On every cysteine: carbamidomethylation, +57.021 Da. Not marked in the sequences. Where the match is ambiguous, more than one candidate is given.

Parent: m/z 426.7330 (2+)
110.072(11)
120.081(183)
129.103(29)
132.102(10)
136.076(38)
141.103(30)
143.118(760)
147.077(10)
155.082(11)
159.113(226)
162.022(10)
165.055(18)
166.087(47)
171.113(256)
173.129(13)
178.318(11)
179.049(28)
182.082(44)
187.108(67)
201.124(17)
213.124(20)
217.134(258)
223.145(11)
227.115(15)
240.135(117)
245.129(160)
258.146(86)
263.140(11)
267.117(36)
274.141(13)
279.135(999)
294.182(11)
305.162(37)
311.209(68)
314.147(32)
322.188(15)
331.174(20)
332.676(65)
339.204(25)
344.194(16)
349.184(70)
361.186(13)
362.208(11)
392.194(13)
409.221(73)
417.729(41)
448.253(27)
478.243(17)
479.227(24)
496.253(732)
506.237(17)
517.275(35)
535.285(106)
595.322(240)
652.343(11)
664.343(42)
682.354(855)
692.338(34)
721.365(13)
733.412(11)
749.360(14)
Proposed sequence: GLSVSSRF (99%)
Precursor mass error: +1.6 ppm
Explained intensity: 64%
Cleavages seen: 6 of 7
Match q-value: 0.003
Taxon: Homo sapiens
Neutral mass: 851.451 Da
Fragment assignments: 120.081 imm. F | 143.118 a2 | 159.113 internal SV-CO | 166.087 y1 | 171.113 b2 | 173.129 internal LS-CO | 187.108 internal SV | 201.124 internal LS | 240.135 b3-H2O | 258.146 b3 | 274.141 internal SVS | 305.162 y2-NH3 | 322.188 y2 | 331.174 internal SSR | 332.676 y6-H2O++ | 339.204 b4-H2O | 344.194 b7++ | 392.194 y3-NH3 | 409.221 y3 | 417.729 precursor-H2O++ | 478.243 y4-H2O | 479.227 y4-NH3 | 496.253 y4 | 595.322 y5 | 664.343 y6-H2O | 682.354 y6

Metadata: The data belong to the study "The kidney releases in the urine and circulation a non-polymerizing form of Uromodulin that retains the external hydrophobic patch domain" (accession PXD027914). The sample is from Homo sapiens. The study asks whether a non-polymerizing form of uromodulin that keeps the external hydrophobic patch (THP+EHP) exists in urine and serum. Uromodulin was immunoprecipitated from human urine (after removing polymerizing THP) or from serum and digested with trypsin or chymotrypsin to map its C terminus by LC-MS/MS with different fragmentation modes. Recorded for this sample: method: Orbitrap Fusion Lumos, chymotrypsin digest, EThcD. Digested with chymotrypsin. These are HCD spectra.